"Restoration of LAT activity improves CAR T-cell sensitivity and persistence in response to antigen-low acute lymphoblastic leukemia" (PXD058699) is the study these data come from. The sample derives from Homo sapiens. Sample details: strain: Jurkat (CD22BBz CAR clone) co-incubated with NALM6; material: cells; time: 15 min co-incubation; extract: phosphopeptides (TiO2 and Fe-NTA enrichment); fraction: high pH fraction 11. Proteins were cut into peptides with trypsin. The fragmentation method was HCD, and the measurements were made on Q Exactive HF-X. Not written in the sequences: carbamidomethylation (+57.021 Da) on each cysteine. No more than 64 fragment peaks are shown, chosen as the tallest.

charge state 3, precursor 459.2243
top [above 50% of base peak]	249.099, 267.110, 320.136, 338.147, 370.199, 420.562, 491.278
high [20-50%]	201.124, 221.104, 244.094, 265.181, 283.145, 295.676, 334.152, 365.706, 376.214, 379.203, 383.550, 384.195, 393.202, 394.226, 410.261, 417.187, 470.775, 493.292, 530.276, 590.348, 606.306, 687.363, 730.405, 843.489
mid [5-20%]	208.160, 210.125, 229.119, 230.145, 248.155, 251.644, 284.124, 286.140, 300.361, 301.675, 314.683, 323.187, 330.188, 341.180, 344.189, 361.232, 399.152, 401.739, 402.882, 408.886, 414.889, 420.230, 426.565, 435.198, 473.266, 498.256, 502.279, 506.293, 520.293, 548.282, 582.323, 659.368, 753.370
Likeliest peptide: EHAPLAS(ph)PVENK(+4), 0.99
Modifications: phosphorylation on S7 and a SILAC label on K12 | Molecular formula: C56H87[2H]4N16O22P | Calculated mass: 1374.6483 Da | Precursor mass error: +2.0 ppm | Explained intensity: 50% | Bonds covered: 8 of 11 | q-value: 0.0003 | Protein's organism: Homo sapiens | Neutral mass: 1374.651 Da
Peak annotations: 201.124 is int. VE-CO | 229.119 is int. VE | 244.094 is int. EN | 248.155 is y2-NH3 | 249.099 is b2-H2O | 265.181 is y2 | 267.110 is b2 | 295.676 is y5++ | 320.136 is b3-H2O | 330.188 is y6-H3PO4++ | 338.147 is b3 | 365.706 is y7-H3PO4++ | 376.214 is y3-H2O | 393.202 is b8-H3PO4++ | 394.226 is y3 | 417.187 is b4-H2O | 426.565 is precursor-H3PO4+++ | 435.198 is b4 | 470.775 is y9-H3PO4++ | 493.292 is y4 | 506.293 is y10-H3PO4++ | 520.293 is a5 | 530.276 is b5-H2O | 548.282 is b5 | 590.348 is y5 | 659.368 is y6-H3PO4 | 730.405 is y7-H3PO4 | 843.489 is y8-H3PO4